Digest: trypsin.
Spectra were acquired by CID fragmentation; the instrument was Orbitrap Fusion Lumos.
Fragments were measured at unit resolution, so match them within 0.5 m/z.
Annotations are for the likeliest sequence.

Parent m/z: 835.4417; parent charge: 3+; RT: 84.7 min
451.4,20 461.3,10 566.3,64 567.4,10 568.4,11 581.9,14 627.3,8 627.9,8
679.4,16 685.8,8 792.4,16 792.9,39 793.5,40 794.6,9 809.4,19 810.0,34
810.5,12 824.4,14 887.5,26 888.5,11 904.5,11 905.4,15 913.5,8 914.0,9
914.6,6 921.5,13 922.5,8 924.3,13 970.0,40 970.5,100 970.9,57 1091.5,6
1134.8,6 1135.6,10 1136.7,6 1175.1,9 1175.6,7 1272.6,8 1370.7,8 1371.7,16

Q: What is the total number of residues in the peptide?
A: It contains 16 residues.

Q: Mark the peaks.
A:
| m/z | ion |
|---|---|
| 451.4 | y1 |
| 566.3 | y2 |
| 679.4 | y3 |
| 793.5 | y4 |
| 921.5 | y5 |
| 461.3 | y5²⁺ |
| 1134.8 | y7 |
| 809.4 | b4 |
| 924.3 | b5 |
| 1370.7 | b9 |
| 685.8 | b9²⁺ |
| 792.9 | b11²⁺ |
| 913.5 | b13²⁺ |
| 970.5 | b14²⁺ |
| 1091.5 | b7-NH3 |
| 627.3 | b8-H2O²⁺ |
| 904.5 | y5-NH3 or b13-H2O²⁺ |
| 970.9 | y14-H2O²⁺ or y14-NH3²⁺ |
| 567.4 | y2 iso1 |
| 794.6 | y4 iso1 |
| 922.5 | y5 iso1 |

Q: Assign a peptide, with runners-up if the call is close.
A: [TMTpro]-ELFDDPSYVNVQNLDK[TMTpro]
Confidence: 0.99

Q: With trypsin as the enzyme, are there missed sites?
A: None present.

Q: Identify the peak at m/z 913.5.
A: Ion: b13²⁺. m/z: 913.5. Corresponds to the first 13 residues (ELFDDPSYVNVQN), charge 2+.

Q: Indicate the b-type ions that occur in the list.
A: b4, b5, b9, b11, b13 and b14.

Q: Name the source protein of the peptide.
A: SHC-transforming protein 1 (SHC1, P29353), residues 420 to 435.